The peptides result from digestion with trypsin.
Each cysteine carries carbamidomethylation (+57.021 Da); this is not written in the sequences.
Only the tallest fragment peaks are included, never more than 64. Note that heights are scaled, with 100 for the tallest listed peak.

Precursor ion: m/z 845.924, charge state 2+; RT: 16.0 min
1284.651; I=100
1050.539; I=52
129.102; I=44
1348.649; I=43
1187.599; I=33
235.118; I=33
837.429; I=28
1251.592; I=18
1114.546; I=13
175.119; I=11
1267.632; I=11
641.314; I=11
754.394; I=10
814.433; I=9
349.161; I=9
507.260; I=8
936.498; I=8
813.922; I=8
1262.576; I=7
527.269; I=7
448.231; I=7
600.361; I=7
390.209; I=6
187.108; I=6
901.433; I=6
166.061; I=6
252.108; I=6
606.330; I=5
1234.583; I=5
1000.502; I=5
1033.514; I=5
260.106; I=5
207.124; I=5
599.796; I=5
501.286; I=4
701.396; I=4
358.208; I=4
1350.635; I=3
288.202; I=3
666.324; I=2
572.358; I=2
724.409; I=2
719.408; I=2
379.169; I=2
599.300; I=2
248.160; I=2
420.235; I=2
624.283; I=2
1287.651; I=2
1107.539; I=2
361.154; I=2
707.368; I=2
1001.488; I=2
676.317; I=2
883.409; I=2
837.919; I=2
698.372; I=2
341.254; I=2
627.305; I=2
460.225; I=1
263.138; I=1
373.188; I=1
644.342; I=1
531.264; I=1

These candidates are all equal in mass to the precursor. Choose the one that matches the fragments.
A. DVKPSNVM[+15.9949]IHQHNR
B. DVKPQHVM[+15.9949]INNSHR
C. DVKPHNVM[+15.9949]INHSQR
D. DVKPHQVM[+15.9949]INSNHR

Answer: C, DVKPHNVM[+15.9949]INHSQR. Compare the matched b and y ions: 6 for A, 4 for B, 11 for C and 5 for D.

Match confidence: 0.99
Peak annotations:
y1 175.12
a2 187.11
internal-PHN 349.16
internal-NVM[+15.9949] 361.15
y3-NH3 373.19
y3 390.21
internal-PHNV 448.23
b8-H2O 2+ 460.23
y4 527.27
y5-NH3 624.28
y5 641.31
y11-NH3 2+ 666.32
y6 754.39
precursor-CH4SO 2+ 813.92
y7-CH4SO 837.43
y7-H2O 883.41
y7 901.43
y8-CH4SO 936.50
y8 1000.50
b9-NH3 1033.51
b9 1050.54
y9 1114.55
y10-CH4SO 1187.60
y10-NH3 1234.58
y10 1251.59
y11-CH4SO 1284.65
y11 1348.65